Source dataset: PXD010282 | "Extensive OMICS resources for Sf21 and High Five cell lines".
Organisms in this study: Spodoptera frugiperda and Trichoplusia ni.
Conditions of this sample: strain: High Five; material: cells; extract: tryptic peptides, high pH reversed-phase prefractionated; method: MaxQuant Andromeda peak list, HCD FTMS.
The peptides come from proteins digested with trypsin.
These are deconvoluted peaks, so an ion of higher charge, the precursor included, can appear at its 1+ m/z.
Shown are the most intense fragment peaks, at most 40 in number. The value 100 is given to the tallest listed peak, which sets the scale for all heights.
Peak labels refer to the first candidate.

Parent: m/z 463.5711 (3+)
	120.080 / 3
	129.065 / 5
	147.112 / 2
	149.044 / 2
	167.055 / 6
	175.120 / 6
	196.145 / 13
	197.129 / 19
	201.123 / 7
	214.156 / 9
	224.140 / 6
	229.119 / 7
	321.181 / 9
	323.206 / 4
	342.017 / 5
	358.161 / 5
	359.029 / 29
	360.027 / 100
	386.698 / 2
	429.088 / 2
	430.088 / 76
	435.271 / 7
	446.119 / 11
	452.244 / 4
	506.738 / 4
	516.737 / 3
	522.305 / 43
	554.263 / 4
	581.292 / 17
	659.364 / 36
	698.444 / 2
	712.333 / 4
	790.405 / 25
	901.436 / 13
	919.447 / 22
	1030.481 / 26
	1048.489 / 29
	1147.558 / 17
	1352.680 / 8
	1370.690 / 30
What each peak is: 175.120 is y1; 435.271 is y3; 522.305 is y4; 659.364 is y5; 790.405 is y6; 919.447 is y7; 1048.489 is y8; 1147.558 is y9; 321.181 is y5-H2O^2; 386.698 is y6-H2O^2; 901.436 is y7-H2O; 1030.481 is y8-H2O; 224.140 is b2-H2O; 323.206 is b3-H2O; 581.292 is b5-H2O; 712.333 is b6-H2O; 214.156 is a2; 201.123 is internal SL; 229.119 is internal VE; 358.161 is internal VEE; 120.080 is imm F
Rank 1: QIVEEMHSLFR (very strong)
Calculated monoisotopic mass: 1387.6918 Da; Mass error: -0.3 ppm; Matched intensity: 48%; Species: Trichoplusia ni; Precursor neutral mass: 1387.691 Da